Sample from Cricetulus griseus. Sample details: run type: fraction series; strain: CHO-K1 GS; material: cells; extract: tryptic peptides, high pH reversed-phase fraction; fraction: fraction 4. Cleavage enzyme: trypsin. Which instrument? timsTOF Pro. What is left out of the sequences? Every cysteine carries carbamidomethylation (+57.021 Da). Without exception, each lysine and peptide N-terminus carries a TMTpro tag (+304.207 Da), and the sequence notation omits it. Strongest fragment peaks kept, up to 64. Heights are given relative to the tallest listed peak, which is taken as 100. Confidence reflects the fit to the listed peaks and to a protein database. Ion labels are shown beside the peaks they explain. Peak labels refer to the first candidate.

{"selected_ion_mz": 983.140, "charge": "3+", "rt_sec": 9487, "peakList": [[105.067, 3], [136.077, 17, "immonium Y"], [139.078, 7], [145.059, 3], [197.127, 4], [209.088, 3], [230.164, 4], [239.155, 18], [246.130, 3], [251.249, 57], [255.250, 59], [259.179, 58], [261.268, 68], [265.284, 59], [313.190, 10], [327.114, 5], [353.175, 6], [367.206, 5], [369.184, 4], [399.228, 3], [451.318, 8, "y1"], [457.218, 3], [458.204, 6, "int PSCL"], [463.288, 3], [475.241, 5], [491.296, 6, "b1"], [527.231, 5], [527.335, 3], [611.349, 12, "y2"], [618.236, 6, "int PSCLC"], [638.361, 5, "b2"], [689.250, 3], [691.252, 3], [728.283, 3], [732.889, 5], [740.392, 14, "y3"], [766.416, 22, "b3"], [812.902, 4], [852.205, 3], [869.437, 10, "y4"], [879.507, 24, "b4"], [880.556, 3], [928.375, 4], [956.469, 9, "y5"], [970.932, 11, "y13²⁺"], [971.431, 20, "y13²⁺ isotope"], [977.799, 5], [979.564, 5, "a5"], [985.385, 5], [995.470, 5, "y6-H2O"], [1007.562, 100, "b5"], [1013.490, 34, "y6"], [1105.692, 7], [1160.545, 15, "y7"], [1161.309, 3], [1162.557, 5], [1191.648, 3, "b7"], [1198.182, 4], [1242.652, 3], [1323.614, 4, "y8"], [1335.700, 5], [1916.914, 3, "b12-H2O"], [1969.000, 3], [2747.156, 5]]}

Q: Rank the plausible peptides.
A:
1. WFQLQPSCLCYFGSEECK 99%

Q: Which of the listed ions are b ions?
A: b1, b2, b3, b4, b5 and b7.

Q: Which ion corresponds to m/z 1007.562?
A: That's b5 at m/z 1007.562, in other words the first 5 residues (WFQLQ), charge 1+.